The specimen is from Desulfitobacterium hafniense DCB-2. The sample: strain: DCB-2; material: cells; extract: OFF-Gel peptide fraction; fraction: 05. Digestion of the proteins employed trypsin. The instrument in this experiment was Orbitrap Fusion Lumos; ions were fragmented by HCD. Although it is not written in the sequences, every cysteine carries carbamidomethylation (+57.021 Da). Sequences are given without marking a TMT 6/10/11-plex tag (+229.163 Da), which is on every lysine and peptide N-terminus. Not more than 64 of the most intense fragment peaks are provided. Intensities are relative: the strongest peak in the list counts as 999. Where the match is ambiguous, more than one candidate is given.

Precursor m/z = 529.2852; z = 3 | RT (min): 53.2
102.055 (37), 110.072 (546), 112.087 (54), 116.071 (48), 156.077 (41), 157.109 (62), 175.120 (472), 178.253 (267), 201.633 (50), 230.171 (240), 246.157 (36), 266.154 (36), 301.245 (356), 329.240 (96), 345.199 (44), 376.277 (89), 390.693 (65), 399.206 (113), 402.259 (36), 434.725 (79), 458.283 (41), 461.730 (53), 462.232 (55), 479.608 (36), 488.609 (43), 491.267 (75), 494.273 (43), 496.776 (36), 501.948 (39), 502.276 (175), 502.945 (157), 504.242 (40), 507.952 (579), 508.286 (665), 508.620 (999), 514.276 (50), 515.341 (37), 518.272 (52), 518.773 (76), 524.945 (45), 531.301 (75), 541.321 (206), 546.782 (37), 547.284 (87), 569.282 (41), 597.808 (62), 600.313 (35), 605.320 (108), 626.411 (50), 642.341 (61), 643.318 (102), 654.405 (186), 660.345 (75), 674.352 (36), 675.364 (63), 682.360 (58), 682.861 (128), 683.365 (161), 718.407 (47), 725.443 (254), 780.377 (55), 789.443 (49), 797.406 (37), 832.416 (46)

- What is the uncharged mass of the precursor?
  M = (m/z − 1.00728) × 3 = 1584.834 Da.

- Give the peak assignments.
  175.120	y1 +R
402.259	y3 +AR
201.633	y3(2+)
531.301	y4 +E
266.154	y4(2+)
660.345	y5 +E
797.406	y6 +H
399.206	y6(2+)
434.725	y7(2+) +A
491.267	y8(2+) +L
329.240	b1 +V
605.320	b3 +M(ox)E
718.407	b4 +L
789.443	b5 +A
157.109	y1-H2O
514.276	y4-NH3
642.341	y5-H2O
643.318	y5-NH3
780.377	y6-NH3
390.693	y6-NH3(2+)
546.782	y9-H2O(2+)
541.321	b3-CH4SO
654.405	b4-CH4SO
725.443	b5-CH4SO
301.245	a1
507.952	precursor-CH4SO(3+)
102.055	Imm-E
110.072	Imm-H
112.087	Imm-R-NH3
230.171	tag ion
508.286	precursor-CH4SO(3+)+i
508.620	precursor-CH4SO(3+)+2i

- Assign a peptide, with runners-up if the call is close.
  #1 VM(ox)ELAHEEARR (prob. 0.99)